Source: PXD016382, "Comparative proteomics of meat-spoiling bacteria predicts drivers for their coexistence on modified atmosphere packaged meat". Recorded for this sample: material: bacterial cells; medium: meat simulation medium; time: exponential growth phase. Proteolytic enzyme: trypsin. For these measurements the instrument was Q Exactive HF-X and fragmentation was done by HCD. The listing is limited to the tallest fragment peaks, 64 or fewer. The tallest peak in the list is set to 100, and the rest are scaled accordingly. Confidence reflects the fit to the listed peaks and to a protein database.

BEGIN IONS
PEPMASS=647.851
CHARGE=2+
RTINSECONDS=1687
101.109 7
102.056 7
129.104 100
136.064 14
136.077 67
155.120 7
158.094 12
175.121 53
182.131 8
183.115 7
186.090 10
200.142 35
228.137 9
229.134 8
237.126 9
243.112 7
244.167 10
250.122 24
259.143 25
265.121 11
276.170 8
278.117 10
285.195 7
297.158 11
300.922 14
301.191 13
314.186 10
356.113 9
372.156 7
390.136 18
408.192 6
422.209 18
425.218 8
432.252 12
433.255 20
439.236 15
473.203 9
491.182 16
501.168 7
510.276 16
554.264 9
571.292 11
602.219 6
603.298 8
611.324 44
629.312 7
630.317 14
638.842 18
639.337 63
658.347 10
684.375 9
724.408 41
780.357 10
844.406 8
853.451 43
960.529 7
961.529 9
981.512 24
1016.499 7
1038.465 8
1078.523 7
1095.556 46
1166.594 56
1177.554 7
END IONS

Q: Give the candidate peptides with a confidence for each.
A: KANQEITATYR
Reliability: probable, 95%

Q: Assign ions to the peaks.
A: 175.121 y1, 439.236 y3, 510.276 y4, 611.324 y5, 724.408 y6, 853.451 y7, 981.512 y8, 1095.556 y9, 1166.594 y10, 200.142 b2, 314.186 b3, 571.292 b5, 684.375 b6, 158.094 y1-17, 422.209 y3-17, 1078.523 y9-17, 182.131 b2-18, 183.115 b2-17, 297.158 b3-17, 425.218 b4-17, 554.264 b5-17, 101.109 a1, 638.842 p-18^2, 639.337 p-17^2, 186.090 internal-AN, 237.126 internal-TY-28, 243.112 internal-NQ, 265.121 internal-TY, 372.156 internal-NQE, 102.056 imm(E), 136.077 imm(Y)

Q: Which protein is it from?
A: PDZ domain-containing protein (KII88_06880, A0AB35G0W8, Leuconostoc gelidum), residues 120 to 130 (not unique: other genes encoding it, 2).

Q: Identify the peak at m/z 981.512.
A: Ion: y8. m/z: 981.512. Corresponds to the last 8 residues (QEITATYR), charge 1+.